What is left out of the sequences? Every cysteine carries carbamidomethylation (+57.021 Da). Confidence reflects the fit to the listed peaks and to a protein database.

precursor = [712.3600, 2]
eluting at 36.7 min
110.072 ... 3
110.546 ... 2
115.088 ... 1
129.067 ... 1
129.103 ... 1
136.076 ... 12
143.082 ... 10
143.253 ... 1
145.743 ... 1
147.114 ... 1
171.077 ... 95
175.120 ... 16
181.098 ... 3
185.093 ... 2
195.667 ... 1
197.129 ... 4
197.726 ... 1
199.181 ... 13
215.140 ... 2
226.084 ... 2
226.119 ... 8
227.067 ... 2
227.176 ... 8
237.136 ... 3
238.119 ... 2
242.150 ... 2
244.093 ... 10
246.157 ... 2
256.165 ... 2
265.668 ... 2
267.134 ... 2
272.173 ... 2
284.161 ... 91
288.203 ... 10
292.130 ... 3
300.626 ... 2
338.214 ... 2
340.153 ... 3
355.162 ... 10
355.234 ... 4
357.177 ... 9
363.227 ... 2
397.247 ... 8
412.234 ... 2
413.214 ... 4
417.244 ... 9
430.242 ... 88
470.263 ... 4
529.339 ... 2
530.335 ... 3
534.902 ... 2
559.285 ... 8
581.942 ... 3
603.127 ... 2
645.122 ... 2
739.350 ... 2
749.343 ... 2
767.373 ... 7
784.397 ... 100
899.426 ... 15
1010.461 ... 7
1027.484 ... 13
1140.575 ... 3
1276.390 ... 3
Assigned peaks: 175.120 [y1 +R] | 246.157 [y2 +A] | 430.242 [y4 +PS] | 559.285 [y5 +E] | 784.397 [y7 +PQ] | 899.426 [y8 +D] | 1027.484 [y9 +Q] | 1140.575 [y10 +L] | 171.077 [b1 +[Acetyl]-Q] | 284.161 [b2 +L] | 397.247 [b3 +L] | 412.234 [y4-H2O] | 413.214 [y4-NH3] | 767.373 [y7-NH3] | 1010.461 [y9-NH3] | 267.134 [b2-NH3] | 143.082 [a1] | 256.165 [a2] | 185.093 [int. PS] | 199.181 [int. LL-CO] | 226.119 [int. PQ] | 227.176 [int. LL] | 242.150 [int. LQ] | 244.093 [int. QD] | 355.162 [int. PQE] | 355.234 [int. LLQ] | 357.177 [int. LQD] | 470.263 [int. LLQD]
Peptide: [Acetyl]-QLLQDPQEPSAR
Est. probability: 90%
Molecular formula: C60H98N18O22 | Monoisotopic mass: 1422.7103 Da | Share of listed intensity explained: 84% | Source protein: rRNA methyltransferase 1, mitochondrial (MRM1, Q6IN84) | Residues: 318-329

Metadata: Derived from Homo sapiens. The digest was prepared with trypsin. These are HCD spectra.